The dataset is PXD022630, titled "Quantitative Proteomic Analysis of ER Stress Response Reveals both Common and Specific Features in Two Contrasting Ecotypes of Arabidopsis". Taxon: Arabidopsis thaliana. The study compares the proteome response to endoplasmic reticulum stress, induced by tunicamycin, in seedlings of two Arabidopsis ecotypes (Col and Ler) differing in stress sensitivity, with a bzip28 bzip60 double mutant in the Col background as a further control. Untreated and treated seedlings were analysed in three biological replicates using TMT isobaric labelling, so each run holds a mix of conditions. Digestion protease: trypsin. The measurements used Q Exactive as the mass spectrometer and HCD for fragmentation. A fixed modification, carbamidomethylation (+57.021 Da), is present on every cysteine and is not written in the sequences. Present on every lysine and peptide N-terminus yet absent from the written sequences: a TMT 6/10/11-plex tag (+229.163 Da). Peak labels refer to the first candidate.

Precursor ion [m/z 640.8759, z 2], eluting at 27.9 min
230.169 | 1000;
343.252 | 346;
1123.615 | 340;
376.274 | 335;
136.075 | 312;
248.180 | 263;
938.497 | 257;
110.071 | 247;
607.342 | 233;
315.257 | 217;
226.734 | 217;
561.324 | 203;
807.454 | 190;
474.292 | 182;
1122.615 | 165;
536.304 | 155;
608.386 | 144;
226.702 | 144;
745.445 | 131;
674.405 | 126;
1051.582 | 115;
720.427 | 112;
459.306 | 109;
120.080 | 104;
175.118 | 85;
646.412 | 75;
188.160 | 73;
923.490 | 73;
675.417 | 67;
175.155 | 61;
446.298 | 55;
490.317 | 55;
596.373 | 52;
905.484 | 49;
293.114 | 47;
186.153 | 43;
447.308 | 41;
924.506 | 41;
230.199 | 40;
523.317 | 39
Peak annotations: 376.274 -> y1 +K, 536.304 -> y2 +C, 607.342 -> y3 +A, 720.427 -> y4 +L, 807.454 -> y5 +S, 938.497 -> y6 +M, 343.252 -> b1 +L, 474.292 -> b2 +M, 561.324 -> b3 +S, 674.405 -> b4 +L, 745.445 -> b5 +A, 315.257 -> a1, 446.298 -> a2, 646.412 -> a4, 230.169 -> intact tag, 675.417 -> b4 13C
ID: LMSLACK
Confidence in the match: confident
Theoretical neutral mass: 1279.7398 Da
Precursor mass error: -2.0 ppm
Matched intensity: 56%
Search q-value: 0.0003
Stretches of unproven order: none